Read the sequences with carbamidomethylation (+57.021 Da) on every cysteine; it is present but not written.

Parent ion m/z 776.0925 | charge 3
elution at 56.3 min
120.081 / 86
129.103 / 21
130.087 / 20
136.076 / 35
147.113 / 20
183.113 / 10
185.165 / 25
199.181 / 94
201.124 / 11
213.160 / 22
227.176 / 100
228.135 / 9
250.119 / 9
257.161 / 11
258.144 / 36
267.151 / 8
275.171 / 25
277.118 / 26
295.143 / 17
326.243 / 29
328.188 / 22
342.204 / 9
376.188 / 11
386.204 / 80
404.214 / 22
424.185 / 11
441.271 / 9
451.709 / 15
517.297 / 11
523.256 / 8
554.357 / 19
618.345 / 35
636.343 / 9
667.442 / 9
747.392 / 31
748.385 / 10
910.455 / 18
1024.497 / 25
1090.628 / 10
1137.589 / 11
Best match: ILVLDIFFEVLNYETIEQK (confidence 99%)
Formula: C111H172N22O32
Precursor mass error: +2.1 ppm
Intensity explained: 94%
Backbone bonds with an ion: 14 of 18
Observed mass: 2325.256 Da
Stretches of unproven order: L4-D5, F7-E9
Fragment assignments:
120.081 / 86 [F immonium]
129.103 / 21 [y1-H2O]
130.087 / 20 [y1-NH3]
136.076 / 35 [Y immonium]
147.113 / 20 [y1]
183.113 / 10 [?]
185.165 / 25 [int LV-CO]
199.181 / 94 [a2]
201.124 / 11 [?]
213.160 / 22 [int LV]
227.176 / 100 [b2]
228.135 / 9 [int LN]
250.119 / 9 [?]
257.161 / 11 [y2-H2O]
258.144 / 36 [y2-NH3]
267.151 / 8 [int FF-CO]
275.171 / 25 [y2]
277.118 / 26 [int FE]
295.143 / 17 [int FF]
326.243 / 29 [b3]
328.188 / 22 [int VLD]
342.204 / 9 [int LDI]
376.188 / 11 [int DIF]
386.204 / 80 [y3-H2O]
404.214 / 22 [y3]
424.185 / 11 [int FFE]
441.271 / 9 [int LVLD]
451.709 / 15 [?]
517.297 / 11 [y4]
523.256 / 8 [int DIFF]
554.357 / 19 [b5]
618.345 / 35 [y5]
636.343 / 9 [?]
667.442 / 9 [b6]
747.392 / 31 [y6]
748.385 / 10 [?]
910.455 / 18 [y7]
1024.497 / 25 [y8]
1090.628 / 10 [b9]
1137.589 / 11 [y9]

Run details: Sample organism: Homo sapiens. Fragmentation | HCD.